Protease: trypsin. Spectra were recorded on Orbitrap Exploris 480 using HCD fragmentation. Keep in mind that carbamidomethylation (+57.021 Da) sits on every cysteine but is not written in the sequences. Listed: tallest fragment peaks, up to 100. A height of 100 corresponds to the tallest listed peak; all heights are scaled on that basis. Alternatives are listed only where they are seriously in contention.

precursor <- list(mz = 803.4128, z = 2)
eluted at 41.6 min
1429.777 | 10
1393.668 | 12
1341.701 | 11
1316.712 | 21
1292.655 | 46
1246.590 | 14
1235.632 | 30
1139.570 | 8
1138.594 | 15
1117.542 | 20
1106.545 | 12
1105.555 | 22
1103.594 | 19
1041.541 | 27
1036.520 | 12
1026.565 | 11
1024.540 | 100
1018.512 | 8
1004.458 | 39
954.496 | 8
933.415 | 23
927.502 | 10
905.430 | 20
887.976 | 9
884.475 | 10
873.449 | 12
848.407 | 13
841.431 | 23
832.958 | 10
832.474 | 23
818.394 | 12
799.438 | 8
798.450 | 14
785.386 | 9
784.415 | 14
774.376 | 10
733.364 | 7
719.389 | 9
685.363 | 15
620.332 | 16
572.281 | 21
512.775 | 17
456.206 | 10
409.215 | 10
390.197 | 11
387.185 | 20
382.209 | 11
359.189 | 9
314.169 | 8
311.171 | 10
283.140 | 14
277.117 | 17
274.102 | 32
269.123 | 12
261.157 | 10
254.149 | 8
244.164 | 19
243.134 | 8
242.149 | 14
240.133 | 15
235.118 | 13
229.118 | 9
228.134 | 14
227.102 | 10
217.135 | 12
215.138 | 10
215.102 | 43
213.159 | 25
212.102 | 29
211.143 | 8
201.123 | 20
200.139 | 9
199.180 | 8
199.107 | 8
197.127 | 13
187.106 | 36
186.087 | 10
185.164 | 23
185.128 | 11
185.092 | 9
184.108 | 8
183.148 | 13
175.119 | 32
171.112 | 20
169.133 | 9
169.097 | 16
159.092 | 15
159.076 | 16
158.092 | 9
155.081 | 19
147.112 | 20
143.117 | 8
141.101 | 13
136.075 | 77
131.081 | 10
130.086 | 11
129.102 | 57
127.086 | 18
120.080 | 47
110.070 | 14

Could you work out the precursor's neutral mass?
Neutral mass: 1604.811 Da; formula: (m/z − 1.00728) × 2.

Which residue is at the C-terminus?
R, that is, arginine.

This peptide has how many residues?
Its length is 14 residues.

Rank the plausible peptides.
#1 DVVGPNPELIYAYR (99%)

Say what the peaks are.
Y immonium = 136.075, y1-NH3 = 158.092, y1 = 175.119, a2 = 187.106, b2 = 215.102, int(VGP) = 254.149, int(GPN) = 269.123, b3 = 314.169, y3 = 409.215, y8^2 = 512.775, y4 = 572.281, y5 = 685.363, y6 = 798.450, y8 = 1024.540, y9 = 1138.594, y10 = 1235.632, y11 = 1292.655

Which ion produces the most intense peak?
The peak at m/z 1024.540 is assigned to y8, which represents the last 8 residues (PELIYAYR), charge 1+.